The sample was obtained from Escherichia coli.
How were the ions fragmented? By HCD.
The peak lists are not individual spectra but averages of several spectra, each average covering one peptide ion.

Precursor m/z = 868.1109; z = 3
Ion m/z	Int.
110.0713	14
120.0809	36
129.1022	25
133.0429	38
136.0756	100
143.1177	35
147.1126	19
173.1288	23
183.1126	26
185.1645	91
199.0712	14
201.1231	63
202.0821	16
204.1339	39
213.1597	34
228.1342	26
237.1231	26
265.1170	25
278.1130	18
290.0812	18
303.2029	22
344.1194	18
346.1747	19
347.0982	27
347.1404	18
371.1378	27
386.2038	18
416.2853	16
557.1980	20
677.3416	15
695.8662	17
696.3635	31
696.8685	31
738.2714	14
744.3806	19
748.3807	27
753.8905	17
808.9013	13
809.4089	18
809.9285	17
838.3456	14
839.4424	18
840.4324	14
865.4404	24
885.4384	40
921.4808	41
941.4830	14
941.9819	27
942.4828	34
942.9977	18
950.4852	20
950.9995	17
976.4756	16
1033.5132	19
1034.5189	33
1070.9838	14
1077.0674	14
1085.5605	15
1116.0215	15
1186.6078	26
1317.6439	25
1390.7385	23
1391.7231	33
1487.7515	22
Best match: VINDNFGIIEGLMTTVHATTAT[Formyl]QK (prob. 40%) or VINDNFGIIEGLMTTVHAT[Formyl]TATQK (prob. 30%) or VINDNFGIIEGLMTTVHATT[Formyl]ATQK (prob. 30%)
Organism: Escherichia coli
Peaks accounted for (first sequence):
- y1, 147.1126
- y6, 677.3416
- y7, 748.3807
- y8, 885.4384
- y10, 1085.5605
- y11, 1186.6078
- y12, 1317.6439
- y14, 1487.7515
- y14^2, 744.3806
- y15^2, 808.9013
- y16^2, 865.4404
- y18^2, 950.4852
- b2, 213.1597
- y1-H2O, 129.1022
- y3-H2O, 386.2038
- y18-H2O^2, 941.4830
- y18-NH3^2, 941.9819
- a2, 185.1645
- int. NDN, 344.1194
- int. LMT, 346.1747
- imm(H), 110.0713
- imm(F), 120.0809
- y15^2 iso1, 809.4089
- y18-NH3^2 iso1, 942.4828
- y18-NH3^2 iso2, 942.9977
- y18^2 iso1, 950.9995